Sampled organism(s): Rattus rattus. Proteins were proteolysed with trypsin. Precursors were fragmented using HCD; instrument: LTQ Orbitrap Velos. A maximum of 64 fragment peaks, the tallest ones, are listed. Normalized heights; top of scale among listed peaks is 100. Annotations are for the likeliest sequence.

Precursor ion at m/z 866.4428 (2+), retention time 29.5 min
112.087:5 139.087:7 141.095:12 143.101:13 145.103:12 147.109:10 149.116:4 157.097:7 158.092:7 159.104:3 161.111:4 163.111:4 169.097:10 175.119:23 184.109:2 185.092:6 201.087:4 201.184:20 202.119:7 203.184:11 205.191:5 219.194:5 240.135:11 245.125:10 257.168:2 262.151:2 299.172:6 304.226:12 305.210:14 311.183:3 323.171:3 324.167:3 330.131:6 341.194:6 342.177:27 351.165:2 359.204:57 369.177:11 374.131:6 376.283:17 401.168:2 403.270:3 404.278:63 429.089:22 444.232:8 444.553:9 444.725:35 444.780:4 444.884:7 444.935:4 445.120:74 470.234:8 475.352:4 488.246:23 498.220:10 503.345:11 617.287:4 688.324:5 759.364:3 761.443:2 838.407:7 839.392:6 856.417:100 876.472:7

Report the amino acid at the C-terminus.
Arginine, written R.

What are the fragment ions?
175.119 is y1; 262.151 is y2; 359.204 is y3; 488.246 is y4; 617.287 is y5; 688.324 is y6; 759.364 is y7; 856.417 is y8; 404.278 is b1; 503.345 is b2; 761.443 is b5; 876.472 is b6; 158.092 is y1-NH3; 245.125 is y2-NH3; 341.194 is y3-H2O; 342.177 is y3-NH3; 470.234 is y4-H2O; 838.407 is y8-H2O; 839.392 is y8-NH3; 376.283 is a1; 475.352 is a2; 157.097 is int(PS-CO); 169.097 is int(PA); 185.092 is int(PS); 201.087 is int(AE); 240.135 is int(PAA); 330.131 is int(AEE); 369.177 is int(PAAE); 374.131 is int(SGND); 401.168 is int(AAEE); 498.220 is int(PAAEE); 112.087 is imm(R-NH3); 305.210 is tag ion

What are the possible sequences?
(itraq8)-VVSGNDPAAEEPSR (confident)

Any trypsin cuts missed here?
None.